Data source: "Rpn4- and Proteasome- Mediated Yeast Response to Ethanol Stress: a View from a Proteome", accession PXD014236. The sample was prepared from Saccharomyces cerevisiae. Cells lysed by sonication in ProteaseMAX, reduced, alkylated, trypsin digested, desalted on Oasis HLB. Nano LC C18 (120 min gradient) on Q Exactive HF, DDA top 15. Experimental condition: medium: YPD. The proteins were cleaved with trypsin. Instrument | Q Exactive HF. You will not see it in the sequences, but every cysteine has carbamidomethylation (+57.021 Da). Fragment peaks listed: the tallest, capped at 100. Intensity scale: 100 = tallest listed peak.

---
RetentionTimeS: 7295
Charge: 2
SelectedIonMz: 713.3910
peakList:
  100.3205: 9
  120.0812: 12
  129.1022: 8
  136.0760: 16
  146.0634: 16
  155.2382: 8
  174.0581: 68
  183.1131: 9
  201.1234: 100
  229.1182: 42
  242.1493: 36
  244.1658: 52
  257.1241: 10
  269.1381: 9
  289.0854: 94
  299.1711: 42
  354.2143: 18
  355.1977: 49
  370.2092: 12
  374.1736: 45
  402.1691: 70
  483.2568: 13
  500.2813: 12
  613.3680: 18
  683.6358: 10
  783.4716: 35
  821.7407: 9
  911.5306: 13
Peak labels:
y1-18: 129.1022
a1: 146.0634
b1: 174.0581
internal-DI-28: 201.1234
internal-DI: 229.1182
internal-IQ: 242.1493
y2: 244.1658
internal-QQ: 257.1241
b2: 289.0854
internal-IQG: 299.1711
y3-18: 354.2143
y3-17: 355.1977
internal-IQQ: 370.2092
a3: 374.1736
b3: 402.1691
y4-17: 483.2568
y4: 500.2813
y5: 613.3680
y7: 783.4716
y8: 911.5306
Suggested sequence: (ac)-MDIIQGLIQQPK 99%
Modifications: acetylation on the N-terminus; Calculated monoisotopic mass: 1424.7697 Da; Error: -1.6 ppm; Matched intensity: 90%; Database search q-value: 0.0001; Observed mass: 1424.767 Da; Order not fixed by the main ion series: G6-L7, P11-K12